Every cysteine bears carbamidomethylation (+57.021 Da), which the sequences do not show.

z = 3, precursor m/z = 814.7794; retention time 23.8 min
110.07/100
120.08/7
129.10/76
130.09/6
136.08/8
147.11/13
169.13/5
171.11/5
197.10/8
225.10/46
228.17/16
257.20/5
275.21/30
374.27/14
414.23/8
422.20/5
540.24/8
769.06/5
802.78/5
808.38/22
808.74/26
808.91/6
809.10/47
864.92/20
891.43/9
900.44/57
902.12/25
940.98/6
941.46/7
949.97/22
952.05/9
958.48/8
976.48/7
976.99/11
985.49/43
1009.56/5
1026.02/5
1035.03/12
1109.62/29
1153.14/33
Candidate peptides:
  HSSLDCVLRPTEGYLAVAVVKK (99%)
Modifications: only the fixed ones
Precursor mass error: +2.6 ppm
Observed mass: 2441.316 Da
Labelled peaks: {"immonium H": 110.07, "y1-H2O": 129.10, "b16++": 900.44, "parent-NH3+++": 809.10, "b2": 225.10, "b18++": 985.49, "y21++": 1153.14, "y2": 275.21, "y20++": 1109.62, "b14++": 808.38, "b17++": 949.97, "b15++": 864.92, "VK internal": 228.17, "y3": 374.27, "y1": 147.11, "b19++": 1035.03, "b18-NH3++": 976.99, "y17++": 952.05, "b16-H2O++": 891.43, "immonium Y": 136.08, "a2": 197.10, "b5": 540.24, "b17-NH3++": 941.46, "b18-H2O++": 976.48, "y1-NH3": 130.09, "b17-H2O++": 940.98, "AV internal": 171.11, "b19-H2O++": 1026.02, "y2-H2O": 257.20, "y18++": 1009.56}

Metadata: Digested with trypsin. Spectrometer: Orbitrap Exploris 480.